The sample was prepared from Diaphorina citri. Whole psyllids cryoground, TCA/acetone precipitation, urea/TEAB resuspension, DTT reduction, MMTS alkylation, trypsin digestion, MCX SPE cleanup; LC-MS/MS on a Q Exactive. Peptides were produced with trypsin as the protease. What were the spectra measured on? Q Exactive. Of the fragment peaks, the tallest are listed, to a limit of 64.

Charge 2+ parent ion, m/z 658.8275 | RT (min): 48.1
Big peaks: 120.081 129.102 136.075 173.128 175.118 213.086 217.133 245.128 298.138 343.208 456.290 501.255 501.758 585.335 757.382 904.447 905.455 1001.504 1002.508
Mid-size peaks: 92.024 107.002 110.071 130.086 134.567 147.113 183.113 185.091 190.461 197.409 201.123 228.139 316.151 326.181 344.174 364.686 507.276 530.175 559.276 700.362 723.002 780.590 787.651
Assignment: LSDPFGDELPAR
Match confidence: very high, 99%
Mods: none; Chemical formula: C58H89N15O20; Monoisotopic mass: 1315.6408 Da; Error: -0.3 ppm; Matched intensity: 66%; Backbone bonds with an ion: 9 of 11; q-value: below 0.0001; Source protein: Aconitate hydratase, mitochondrial (LOC103510188, A0A3Q0IZI1); Protein positions: 530-541; Taxon: Diaphorina citri; Neutral mass: 1315.640 Da; Residues whose order the peaks leave open: L1-S2, P10-A11
Fragment matches: 120.081 F immonium | 173.128 a2+ | 175.118 y1+ | 183.113 b2-H2O+ | 185.091 int DP-CO | 201.123 b2+ | 213.086 int DP | 217.133 int PF-CO | 245.128 int PF | 298.138 b3-H2O+ | 316.151 b3+ | 326.181 y3-NH3+ | 343.208 y3+ | 456.290 y4+ | 501.255 y9++ | 585.335 y5+ | 700.362 y6+ | 757.382 y7+ | 904.447 y8+ | 905.455 y8+ isotope | 1001.504 y9+